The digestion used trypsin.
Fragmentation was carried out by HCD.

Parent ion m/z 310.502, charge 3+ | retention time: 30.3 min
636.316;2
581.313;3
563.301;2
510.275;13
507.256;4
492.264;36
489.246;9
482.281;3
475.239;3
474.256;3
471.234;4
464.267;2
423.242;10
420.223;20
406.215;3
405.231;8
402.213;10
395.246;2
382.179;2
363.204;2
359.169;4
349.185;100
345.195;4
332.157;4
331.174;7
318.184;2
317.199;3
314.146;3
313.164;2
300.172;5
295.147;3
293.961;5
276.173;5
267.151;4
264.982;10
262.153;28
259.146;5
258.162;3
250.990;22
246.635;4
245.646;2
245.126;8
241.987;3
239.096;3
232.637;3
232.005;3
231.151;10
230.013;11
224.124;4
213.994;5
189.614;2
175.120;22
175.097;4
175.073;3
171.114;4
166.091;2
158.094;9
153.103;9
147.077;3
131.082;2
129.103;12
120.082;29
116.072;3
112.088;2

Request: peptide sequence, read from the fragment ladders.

Converting the precursor at m/z 310.502 (3+) to neutral mass gives 928.484 Da.

y fragments, read from the C-terminus, starting with one water and one proton (19.018):
y1 175.120: +156.102 = R
y2 262.153: +87.033 = S
y3 349.185: +87.032 = S
y4 420.223: +71.038 = A
y5 507.256: +87.033 = S
From the end of the y ladder to the whole peptide (MH+): 422.24 = a gap, not read here

From a start of one proton (1.007), the b ions read from the N-terminal end:
b2 276.173: +275.166 = a gap that fits F + K (order open)
b3 423.242: +147.069 = F
b4 510.275: +87.033 = S
b5 581.313: +71.038 = A
Last b -> MH+ - H2O (whole peptide): 330.17 = a gap, not read here

These singly charged ions give only part of the sequence: <gap 275.166>FSASSR.

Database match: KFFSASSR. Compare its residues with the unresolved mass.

KF accounts for the 275.166 gap (calc. 275.163).
The whole peptide comes to 928.477 Da, against 928.484 measured.

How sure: 99%
Explained peaks: 175.120 -> y1, 262.153 -> y2, 349.185 -> y3, 175.097 -> y3^2, 420.223 -> y4, 507.256 -> y5, 276.173 -> b2, 423.242 -> b3, 510.275 -> b4, 581.313 -> b5, 158.094 -> y1-NH3, 245.126 -> y2-NH3, 331.174 -> y3-H2O, 332.157 -> y3-NH3, 166.091 -> y3-H2O^2, 402.213 -> y4-H2O, 489.246 -> y5-H2O, 636.316 -> y6-H2O, 258.162 -> b2-H2O, 259.146 -> b2-NH3, 405.231 -> b3-H2O, 406.215 -> b3-NH3, 492.264 -> b4-H2O, 246.635 -> b4-H2O^2, 563.301 -> b5-H2O, 395.246 -> a3, 482.281 -> a4, 147.077 -> int(SS-CO), 175.073 -> int(SS), 267.151 -> int(FF-CO), 295.147 -> int(FF), 382.179 -> int(FFS), 112.088 -> imm R-NH3, 120.082 -> imm F